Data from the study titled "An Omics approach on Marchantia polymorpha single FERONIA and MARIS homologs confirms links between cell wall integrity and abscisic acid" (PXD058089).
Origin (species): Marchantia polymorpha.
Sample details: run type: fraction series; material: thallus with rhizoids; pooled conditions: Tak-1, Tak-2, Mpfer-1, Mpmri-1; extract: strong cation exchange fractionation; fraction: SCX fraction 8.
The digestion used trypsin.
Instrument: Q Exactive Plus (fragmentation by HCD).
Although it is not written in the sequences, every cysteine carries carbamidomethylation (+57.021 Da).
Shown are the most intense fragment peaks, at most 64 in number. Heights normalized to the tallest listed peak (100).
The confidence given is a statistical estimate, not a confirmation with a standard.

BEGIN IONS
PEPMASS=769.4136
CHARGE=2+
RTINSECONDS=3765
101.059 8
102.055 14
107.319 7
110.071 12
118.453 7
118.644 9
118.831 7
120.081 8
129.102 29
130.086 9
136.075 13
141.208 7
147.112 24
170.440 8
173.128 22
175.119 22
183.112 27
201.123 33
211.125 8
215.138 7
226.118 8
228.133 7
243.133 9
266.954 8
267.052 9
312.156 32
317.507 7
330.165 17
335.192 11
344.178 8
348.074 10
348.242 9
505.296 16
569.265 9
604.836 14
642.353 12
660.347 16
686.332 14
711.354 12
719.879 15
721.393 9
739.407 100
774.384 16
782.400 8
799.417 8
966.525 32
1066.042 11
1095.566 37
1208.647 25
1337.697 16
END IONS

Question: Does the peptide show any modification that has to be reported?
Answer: No, nothing to report.

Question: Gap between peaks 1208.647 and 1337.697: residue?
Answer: With a residue mass of 129.043, glutamate (E) matches the gap of 129.050.

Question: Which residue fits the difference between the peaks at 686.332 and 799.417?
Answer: For a gap of 113.085, the match is leucine or isoleucine (L/I), with residue mass 113.084.

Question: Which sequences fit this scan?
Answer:
* VTELENLPHGLSTK | 0.99

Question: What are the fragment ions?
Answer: E immonium at 102.055 | H immonium at 110.071 | y1-H2O at 129.102 | y1-NH3 at 130.086 | y1 at 147.112 | a2 at 173.128 | b2-H2O at 183.112 | b2 at 201.123 | int(EL-CO) at 215.138 | int(NL) at 228.133 | int(EL) at 243.133 | b3-H2O at 312.156 | b3 at 330.165 | y3 at 335.192 | int(TEL) at 344.178 | y5 at 505.296 | y11^2+ at 604.836 | y6 at 642.353 | y12-H2O^2+ at 660.347 | b6 at 686.332 | y13^2+ at 719.879 | y7-H2O at 721.393 | y7 at 739.407 | b7-NH3 at 782.400 | b7 at 799.417 | y9 at 966.525 | y10 at 1095.566 | y11 at 1208.647 | y12 at 1337.697

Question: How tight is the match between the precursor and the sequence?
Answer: Error -1.4 ppm vs. calculated m/z 769.4147.